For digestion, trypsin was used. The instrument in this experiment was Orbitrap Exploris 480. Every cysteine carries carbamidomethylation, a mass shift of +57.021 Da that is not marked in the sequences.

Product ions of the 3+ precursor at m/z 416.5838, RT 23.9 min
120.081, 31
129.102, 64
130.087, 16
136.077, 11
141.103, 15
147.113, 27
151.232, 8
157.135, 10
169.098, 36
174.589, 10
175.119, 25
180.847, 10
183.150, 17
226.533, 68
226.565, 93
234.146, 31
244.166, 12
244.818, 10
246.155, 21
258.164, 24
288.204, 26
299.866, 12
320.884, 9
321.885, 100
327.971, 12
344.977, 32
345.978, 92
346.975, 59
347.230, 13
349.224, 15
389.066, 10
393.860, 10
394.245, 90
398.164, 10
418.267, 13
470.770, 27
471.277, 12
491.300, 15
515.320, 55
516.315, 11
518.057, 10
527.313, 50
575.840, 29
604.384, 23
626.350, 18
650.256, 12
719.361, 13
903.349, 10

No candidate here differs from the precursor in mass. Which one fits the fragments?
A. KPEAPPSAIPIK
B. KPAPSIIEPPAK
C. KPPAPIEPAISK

C: KPPAPIEPAISK.

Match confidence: high
Labelled peaks: 129.10 y1-H2O+, 130.09 y1-NH3+, 147.11 y1+, 234.15 y2+, 246.16 b5++, 258.16 y5++, 347.23 y3+, 394.25 b4+, 418.27 y4+, 491.30 b5+, 515.32 y5+, 604.38 b6+, 626.35 y6-H2O+